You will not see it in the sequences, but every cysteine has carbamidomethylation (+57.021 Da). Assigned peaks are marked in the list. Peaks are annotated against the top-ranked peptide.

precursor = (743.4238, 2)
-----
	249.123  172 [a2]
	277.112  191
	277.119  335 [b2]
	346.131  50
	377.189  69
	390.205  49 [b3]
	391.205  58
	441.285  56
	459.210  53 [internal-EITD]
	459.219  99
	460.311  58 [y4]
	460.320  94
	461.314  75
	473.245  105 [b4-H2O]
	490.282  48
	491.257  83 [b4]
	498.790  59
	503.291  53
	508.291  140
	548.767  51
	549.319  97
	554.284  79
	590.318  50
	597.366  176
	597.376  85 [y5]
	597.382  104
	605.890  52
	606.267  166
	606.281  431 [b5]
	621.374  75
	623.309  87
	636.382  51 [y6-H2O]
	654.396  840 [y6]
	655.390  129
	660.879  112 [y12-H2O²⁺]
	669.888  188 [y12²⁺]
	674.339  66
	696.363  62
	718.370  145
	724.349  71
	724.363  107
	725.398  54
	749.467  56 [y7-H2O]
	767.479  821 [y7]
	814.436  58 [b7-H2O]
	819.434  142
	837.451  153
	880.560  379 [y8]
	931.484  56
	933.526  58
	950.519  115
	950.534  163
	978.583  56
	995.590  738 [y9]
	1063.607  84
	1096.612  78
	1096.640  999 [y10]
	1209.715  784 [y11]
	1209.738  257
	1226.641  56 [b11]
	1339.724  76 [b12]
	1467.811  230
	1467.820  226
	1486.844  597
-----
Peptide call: FEITDLLGHSLIK
Confidence in the match: 99%
Other possibilities: n/a
Mods: none; Bond coverage: 11 of 12; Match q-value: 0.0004; Neutral mass: 1484.833 Da; Specificity: one end was not made by the enzyme

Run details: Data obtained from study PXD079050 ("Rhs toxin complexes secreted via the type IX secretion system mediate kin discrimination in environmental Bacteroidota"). Sample from Chryseobacterium nematophagum. The sample: material: culture supernatant (secreted proteins); genotype: wild type; time: overnight culture; extract: TCA precipitation. Digested with trypsin. For these measurements the instrument was timsTOF HT.